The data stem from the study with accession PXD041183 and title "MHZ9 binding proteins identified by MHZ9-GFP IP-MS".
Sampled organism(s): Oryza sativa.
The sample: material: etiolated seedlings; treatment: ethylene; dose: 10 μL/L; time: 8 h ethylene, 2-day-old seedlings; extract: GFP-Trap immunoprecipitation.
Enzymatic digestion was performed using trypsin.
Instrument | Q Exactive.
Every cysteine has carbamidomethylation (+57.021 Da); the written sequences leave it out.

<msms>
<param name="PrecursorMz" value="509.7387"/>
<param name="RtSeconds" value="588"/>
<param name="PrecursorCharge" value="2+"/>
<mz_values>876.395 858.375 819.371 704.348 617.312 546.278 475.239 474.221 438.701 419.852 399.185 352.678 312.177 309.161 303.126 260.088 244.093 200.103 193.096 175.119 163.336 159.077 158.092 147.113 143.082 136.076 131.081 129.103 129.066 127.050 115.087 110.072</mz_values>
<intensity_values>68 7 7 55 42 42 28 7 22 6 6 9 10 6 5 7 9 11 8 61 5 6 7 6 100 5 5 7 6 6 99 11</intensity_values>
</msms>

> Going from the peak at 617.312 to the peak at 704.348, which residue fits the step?
Here the gap is 87.036, a match for serine (S) with its residue mass of 87.032.

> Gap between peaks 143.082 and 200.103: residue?
Gap 57.021: glycine (G), residue mass 57.021.

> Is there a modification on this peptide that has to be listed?
None to report.

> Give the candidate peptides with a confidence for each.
{"AAGDSAAYHR": "99%"}

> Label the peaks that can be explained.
{"143.08": "b2", "115.09": "a2", "876.40": "y8", "175.12": "y1", "704.35": "y6", "546.28": "y4", "617.31": "y5", "475.24": "y3", "438.70": "y8^2+", "110.07": "immonium H", "200.10": "b3", "312.18": "y2", "244.09": "internal-AGD", "352.68": "y6^2+", "260.09": "internal-GDS", "158.09": "y1-17", "819.37": "y7", "474.22": "y9^2+", "309.16": "y5^2+", "159.08": "internal-SA", "129.07": "internal-AG", "136.08": "immonium Y", "131.08": "internal-SA-28"}

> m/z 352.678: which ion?
The m/z 352.678 peak is y6^2+, meaning the last 6 residues (SAAYHR), charge 2+.

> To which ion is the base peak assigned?
m/z: 143.082 | Ion: b2 | Description: the first 2 residues (AA), charge 1+